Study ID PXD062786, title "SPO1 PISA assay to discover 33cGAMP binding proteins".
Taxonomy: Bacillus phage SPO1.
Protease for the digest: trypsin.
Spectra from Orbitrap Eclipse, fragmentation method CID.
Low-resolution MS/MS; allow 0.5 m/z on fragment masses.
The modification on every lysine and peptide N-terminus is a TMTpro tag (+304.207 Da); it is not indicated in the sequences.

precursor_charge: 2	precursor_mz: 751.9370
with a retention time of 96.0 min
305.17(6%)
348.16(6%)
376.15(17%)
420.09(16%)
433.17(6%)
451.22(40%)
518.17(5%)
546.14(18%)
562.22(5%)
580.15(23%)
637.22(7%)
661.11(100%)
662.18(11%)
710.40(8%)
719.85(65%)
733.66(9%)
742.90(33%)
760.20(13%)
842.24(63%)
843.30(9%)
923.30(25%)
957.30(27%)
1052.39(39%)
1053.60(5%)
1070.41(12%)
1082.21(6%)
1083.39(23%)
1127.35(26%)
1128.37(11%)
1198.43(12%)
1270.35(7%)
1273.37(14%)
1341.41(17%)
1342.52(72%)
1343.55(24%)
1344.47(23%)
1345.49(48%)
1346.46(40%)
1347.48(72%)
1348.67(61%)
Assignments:
m/z 348.16: a1
m/z 376.15: b1
m/z 451.22: y1
m/z 518.17: a3
m/z 546.14: b3
m/z 562.22: y2-H2O
m/z 580.15: y2
m/z 661.11: b4
m/z 662.18: b4 13C
m/z 742.90: precursor-H2O(2+)
m/z 760.20: b5
m/z 842.24: y4
m/z 843.30: y4 13C
m/z 923.30: b6
m/z 957.30: y5
m/z 1052.39: b7
m/z 1070.41: y6
m/z 1127.35: y7
m/z 1128.37: y7 13C
ID: AGLDVYEK
Posterior probability: 99%
Not ruled out: n/a
Precursor mass error: -2.9 ppm | Neutral mass: 1501.859 Da | Termini: one end was not made by the enzyme | Stretches of unproven order: none